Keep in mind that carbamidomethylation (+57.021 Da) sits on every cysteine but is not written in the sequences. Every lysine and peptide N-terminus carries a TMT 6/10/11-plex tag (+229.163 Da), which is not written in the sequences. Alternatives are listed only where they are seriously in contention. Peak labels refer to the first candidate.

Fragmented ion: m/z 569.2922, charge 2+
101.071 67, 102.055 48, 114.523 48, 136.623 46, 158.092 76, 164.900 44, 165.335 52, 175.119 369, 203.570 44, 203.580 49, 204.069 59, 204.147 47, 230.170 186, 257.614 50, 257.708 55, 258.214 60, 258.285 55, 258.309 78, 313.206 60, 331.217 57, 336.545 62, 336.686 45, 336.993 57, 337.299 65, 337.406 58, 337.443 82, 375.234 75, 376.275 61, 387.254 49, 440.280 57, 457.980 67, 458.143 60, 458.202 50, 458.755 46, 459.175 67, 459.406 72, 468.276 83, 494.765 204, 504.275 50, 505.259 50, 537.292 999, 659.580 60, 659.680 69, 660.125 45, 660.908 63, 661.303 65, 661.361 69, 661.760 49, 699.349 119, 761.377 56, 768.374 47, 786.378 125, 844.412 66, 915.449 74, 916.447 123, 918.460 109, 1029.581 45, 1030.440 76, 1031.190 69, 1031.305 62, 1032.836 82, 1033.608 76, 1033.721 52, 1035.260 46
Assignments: 175.119 -> y1 +R, 375.234 -> y3 +SL, 504.275 -> y4 +E, 761.377 -> y6 +QE, 505.259 -> b2 +M(ox)Q, 158.092 -> y1-17, 699.349 -> b4-64, 786.378 -> b5-64, 537.292 -> precursor-64^2, 101.071 -> immonium Q, 102.055 -> immonium E, 230.170 -> intact tag
Peptide matches:
1) M(ox)QEESLR [0.90]
Elemental formula: C43[13C]4H81N12[15N]O17S
Backbone bonds with an ion: 5 of 6
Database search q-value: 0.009
Measured neutral mass: 1136.570 Da
Order not fixed by the main ion series: S5-L6

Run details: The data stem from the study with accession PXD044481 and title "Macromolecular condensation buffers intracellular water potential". The sample was taken from Mus musculus. Cleavage enzyme: trypsin. MS instrument: Q Exactive | fragmentation: HCD.